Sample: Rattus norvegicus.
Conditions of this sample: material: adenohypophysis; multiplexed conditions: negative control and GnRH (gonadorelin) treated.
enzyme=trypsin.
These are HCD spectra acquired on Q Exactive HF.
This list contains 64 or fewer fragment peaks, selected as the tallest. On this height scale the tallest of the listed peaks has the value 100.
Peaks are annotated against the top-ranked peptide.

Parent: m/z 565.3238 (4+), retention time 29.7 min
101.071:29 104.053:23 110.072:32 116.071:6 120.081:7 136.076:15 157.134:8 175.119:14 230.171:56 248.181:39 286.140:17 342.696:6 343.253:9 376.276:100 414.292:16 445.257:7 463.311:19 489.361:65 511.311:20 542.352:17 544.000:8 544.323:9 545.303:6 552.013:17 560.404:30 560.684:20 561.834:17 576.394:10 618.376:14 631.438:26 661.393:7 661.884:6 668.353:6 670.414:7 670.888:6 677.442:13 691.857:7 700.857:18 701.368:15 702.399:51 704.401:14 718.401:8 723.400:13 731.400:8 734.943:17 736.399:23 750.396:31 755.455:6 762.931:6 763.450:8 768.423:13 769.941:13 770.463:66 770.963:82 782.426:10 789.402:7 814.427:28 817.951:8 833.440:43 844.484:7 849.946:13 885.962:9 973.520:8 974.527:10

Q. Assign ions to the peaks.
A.
- 101.071: imm. Q
- 104.053: imm. M
- 230.171: whole tag
- 343.253: b(1)
- 376.276: y(1)
- 414.292: b(2)
- 489.361: y(2)
- 542.352: b(3)
- 560.404: y(3)
- 631.438: y(4)
- 670.414: b(4)
- 691.857: b(10)-18^2+
- 700.857: b(10)^2+
- 750.396: b(11)^2+
- 814.427: b(12)^2+
- 849.946: b(13)^2+

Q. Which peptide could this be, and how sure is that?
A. (+229.16)-LAQQM(+15.99)ENRPSVQAALK(+229.16)
Estimated confidence: 99%
Alternatives: none found

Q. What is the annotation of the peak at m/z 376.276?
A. mz=376.276; ion=y(1); description=the last residue (K), charge 1+

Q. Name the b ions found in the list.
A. b1, b2, b3, b4, b10, b11, b12 and b13.

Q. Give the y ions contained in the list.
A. y1, y2, y3 and y4.

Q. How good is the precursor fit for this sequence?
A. Theoretical m/z 565.3227; mass error +1.9 ppm.